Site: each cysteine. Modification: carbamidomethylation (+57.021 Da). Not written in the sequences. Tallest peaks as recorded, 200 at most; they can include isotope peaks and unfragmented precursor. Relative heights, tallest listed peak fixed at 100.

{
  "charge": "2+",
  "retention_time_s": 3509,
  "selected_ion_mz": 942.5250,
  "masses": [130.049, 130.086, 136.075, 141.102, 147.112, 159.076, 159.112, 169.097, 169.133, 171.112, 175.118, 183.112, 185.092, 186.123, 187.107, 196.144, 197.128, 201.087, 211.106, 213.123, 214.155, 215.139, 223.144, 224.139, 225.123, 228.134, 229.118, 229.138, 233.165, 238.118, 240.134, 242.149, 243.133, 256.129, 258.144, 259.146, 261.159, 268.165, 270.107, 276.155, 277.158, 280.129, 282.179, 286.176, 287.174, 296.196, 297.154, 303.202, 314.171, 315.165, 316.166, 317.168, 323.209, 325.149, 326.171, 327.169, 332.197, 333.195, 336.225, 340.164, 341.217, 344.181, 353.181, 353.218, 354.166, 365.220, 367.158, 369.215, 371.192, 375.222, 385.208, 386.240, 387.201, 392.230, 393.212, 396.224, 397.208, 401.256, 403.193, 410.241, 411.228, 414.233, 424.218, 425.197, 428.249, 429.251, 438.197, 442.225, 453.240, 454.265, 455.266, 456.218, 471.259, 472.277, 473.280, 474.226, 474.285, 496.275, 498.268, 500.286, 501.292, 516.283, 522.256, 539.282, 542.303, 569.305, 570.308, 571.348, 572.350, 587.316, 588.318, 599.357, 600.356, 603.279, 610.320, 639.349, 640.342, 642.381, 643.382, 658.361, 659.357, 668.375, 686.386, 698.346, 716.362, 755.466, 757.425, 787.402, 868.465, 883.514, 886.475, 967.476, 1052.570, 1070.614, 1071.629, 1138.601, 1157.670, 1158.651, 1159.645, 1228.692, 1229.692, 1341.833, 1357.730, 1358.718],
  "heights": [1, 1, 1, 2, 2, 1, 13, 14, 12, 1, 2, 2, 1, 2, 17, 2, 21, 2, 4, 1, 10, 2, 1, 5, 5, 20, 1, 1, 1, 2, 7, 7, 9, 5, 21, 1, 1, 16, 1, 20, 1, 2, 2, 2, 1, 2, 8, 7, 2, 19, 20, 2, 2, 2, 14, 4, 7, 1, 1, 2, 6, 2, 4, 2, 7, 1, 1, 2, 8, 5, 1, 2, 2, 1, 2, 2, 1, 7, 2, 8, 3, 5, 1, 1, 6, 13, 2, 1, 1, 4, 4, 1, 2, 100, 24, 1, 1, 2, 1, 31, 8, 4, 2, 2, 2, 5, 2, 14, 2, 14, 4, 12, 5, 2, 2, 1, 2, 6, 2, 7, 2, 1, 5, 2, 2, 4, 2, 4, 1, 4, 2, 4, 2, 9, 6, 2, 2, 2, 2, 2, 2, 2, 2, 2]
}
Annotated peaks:
147.112,y_1 +K
276.155,y_2 +E
375.222,y_3 +V
472.277,y_4 +P
571.348,y_5 +V
642.381,y_6 +A
755.466,y_7 +L
1070.614,y_10 +PAF
1228.692,y_12 +AS
1357.730,y_13 +E
187.107,b_2 +VS
286.176,b_3 +V
414.233,b_4 +Q
130.086,y_1-NH3
258.144,y_2-H2O
454.265,y_4-H2O
169.097,b_2-H2O
268.165,b_3-H2O
396.224,b_4-H2O
397.208,b_4-NH3
159.112,a_2
386.240,a_4
238.118,int(ASP-H2O)
256.129,int(ASP)
296.196,int(VPV)
297.154,int(SVQ-H2O)
314.171,int(LEA)
315.165,int(SVQ)
316.166,int(PAF)
326.171,int(PVE)
332.197,int(AFL)
341.217,int(VQL)
353.181,int(QLE-H2O)
371.192,int(QLE)
428.249,int(SVQL)
429.251,int(PAFL)
442.225,int(QLEA)
500.286,int(PAFLA)
599.357,int(PAFLAV)
259.146,y_2-H2O+i
277.158,y_2+i
317.168,int(PAF)+i
473.280,y_4+i
474.285,y_4+2i
501.292,int(PAFLA)+i
572.350,y_5+i
600.356,int(PAFLAV)+i
643.382,y_6+i
1229.692,y_12+i
Candidates, best first:
#1 VSVQLEASPAFLAVPVEK | very strong
Modified residues: none; Formula: C87H142N20O26; Monoisotopic mass: 1883.0404 Da; Precursor mass error: -2.6 ppm; Share of listed intensity explained: 61%; Cleavages seen: 13 of 17; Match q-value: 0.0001; Organism: Homo sapiens; Stretches of unproven order: V1-S2, A7-S8, P9-F11

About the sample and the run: Biological source: Homo sapiens. Sample details: material: skin, inner arm (sun-protected); extract: cellular fraction (NaCl/CHAPS). Proteins were cut into peptides with trypsin. Spectrometer: LTQ Orbitrap Velos.